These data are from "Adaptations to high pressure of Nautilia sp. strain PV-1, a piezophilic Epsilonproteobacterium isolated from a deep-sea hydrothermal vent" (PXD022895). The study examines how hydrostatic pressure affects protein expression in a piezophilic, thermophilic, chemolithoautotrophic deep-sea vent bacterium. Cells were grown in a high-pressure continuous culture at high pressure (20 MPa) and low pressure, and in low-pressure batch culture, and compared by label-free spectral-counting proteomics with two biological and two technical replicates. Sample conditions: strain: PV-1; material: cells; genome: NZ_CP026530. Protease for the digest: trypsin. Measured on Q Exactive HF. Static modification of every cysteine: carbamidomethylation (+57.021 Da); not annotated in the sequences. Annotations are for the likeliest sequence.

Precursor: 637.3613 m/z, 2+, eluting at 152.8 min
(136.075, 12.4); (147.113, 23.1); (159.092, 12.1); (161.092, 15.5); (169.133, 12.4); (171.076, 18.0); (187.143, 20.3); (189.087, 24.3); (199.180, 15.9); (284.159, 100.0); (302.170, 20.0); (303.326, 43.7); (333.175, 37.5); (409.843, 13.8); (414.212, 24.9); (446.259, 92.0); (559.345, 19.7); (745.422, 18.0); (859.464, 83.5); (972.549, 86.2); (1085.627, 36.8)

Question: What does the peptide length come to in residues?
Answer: Residues: 11.

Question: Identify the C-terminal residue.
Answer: Lysine, written K.

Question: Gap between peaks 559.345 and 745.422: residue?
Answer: The two peaks differ by 186.077; this matches tryptophan (W), residue mass 186.079.

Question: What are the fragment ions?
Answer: y(1) (147.113), y(3) (333.175), y(4) (446.259), y(5) (559.345), y(6) (745.422), y(7) (859.464), y(8) (972.549), y(9) (1085.627), b(2) (189.087), b(3) (302.170), b(2)-H2O (171.076), b(3)-H2O (284.159), a(2) (161.092), internal-LNW (414.212), Imm-W (159.092)

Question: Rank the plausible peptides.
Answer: STLLNWLLGEK - high, 99%